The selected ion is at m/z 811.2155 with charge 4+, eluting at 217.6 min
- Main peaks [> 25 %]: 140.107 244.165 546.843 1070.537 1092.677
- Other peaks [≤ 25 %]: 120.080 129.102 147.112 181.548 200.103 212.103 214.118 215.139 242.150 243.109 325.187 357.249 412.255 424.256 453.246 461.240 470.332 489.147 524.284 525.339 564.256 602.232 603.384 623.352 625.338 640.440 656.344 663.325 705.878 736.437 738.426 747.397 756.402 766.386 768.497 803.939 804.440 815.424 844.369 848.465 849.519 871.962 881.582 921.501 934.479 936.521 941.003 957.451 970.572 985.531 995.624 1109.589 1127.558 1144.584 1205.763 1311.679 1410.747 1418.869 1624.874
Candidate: NDEELNKLLGK[Carbamidomethyl]VTIAQGGVLPNIQAVLLPK
Est. probability: 30%
Next best: NDEELNK[Carbamidomethyl]LLGKVTIAQGGVLPNIQAVLLPK, probability 30%; ND[Carbamidomethyl]EELNKLLGKVTIAQGGVLPNIQAVLLPK, probability 5%
Same sequence; the site is what is uncertain.
Peaks accounted for for the leading candidate: 1092.68 -> y10, 546.84 -> y10(2+), 244.17 -> y2, 747.40 -> b13-H2O(2+), 242.15 -> internal IQ, 768.50 -> y7, 656.34 -> b11(2+), 212.10 -> internal PN, 640.44 -> y6, 357.25 -> y3, 804.44 -> b14-NH3(2+), 623.35 -> internal PNIQAV, 1205.76 -> y11, 453.25 -> internal PNIQ, 603.38 -> y11(2+), 881.58 -> y8, 325.19 -> internal LPN, 1311.68 -> b11, 803.94 -> b14-H2O(2+), 129.10 -> y1-H2O, 1410.75 -> b12, 424.26 -> internal VLPN, 756.40 -> b13(2+), 200.10 -> internal AQ, 524.28 -> internal PNIQA, 412.26 -> internal IQAV, 705.88 -> b12(2+), 995.62 -> y9, 215.14 -> internal TI, 470.33 -> y4, 243.11 -> internal QGG, 941.00 -> b17(2+), 214.12 -> internal GGV, 147.11 -> y1, 848.47 -> b15(2+), 1418.87 -> y14, 1624.87 -> b14

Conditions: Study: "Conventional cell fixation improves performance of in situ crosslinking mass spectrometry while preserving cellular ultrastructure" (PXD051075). The study covers Escherichia coli and Homo sapiens. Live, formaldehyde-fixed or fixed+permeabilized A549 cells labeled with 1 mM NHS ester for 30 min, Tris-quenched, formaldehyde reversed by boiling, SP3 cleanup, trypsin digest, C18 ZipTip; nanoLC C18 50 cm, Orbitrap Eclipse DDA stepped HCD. Sample conditions: strain: A549; material: cells; treatment: no fixation; dose: 1 mM labeling reagent; time: 30 min labeling; medium: Ham's F-12K with 10% FBS. Digest: trypsin. The measurements used Orbitrap Eclipse as the mass spectrometer and HCD for fragmentation.